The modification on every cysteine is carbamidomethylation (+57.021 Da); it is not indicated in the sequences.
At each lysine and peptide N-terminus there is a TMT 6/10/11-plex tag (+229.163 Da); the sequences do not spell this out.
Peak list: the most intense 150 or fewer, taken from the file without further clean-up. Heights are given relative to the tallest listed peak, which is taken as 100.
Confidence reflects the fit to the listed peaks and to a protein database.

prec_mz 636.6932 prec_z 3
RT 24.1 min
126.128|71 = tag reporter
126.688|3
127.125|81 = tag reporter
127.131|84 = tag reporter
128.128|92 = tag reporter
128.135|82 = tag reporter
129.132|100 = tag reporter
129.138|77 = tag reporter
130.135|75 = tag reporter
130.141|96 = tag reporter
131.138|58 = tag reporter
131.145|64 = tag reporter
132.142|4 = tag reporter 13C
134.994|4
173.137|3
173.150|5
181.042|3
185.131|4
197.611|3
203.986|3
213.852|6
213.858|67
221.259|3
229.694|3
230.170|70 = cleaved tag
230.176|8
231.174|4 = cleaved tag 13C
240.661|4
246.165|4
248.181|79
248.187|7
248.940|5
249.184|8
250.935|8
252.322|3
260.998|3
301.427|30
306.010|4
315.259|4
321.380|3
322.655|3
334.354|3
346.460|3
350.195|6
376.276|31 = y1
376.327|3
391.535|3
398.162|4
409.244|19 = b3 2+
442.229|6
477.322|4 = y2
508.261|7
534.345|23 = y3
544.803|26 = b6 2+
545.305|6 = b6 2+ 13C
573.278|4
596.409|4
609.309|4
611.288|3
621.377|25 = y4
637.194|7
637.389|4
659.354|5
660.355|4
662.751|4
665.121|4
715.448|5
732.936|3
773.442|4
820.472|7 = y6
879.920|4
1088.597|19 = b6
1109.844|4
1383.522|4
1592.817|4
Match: KDDGVDAQSGTK
P(correct): 99%
Modified residues: only the fixed ones
Calculated monoisotopic mass: 1907.0569 Da
Precursor mass error: +0.5 ppm
Share of listed intensity explained: 74%
Bonds covered: 6 of 11
From protein: E3 ubiquitin-protein ligase HERC2 (Herc2, Q4U2R1)
Position in protein: 62-73
Protein's organism: Mus musculus
Observed mass: 1907.058 Da

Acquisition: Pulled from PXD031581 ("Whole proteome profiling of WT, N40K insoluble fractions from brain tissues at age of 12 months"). organism=Mus musculus. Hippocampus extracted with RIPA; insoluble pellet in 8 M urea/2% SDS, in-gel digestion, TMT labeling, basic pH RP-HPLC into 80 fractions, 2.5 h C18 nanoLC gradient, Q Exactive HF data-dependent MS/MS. Conditions of this sample: run type: fraction series; material: hippocampus; time: 12 months of age; extract: RIPA-insoluble fraction (8 M urea, 2% SDS); tmt mix: wild type and N40K transgenic; fraction: 35. Protein cleavage by trypsin. Mass spectrometer: Q Exactive HF. Fragmentation method: HCD.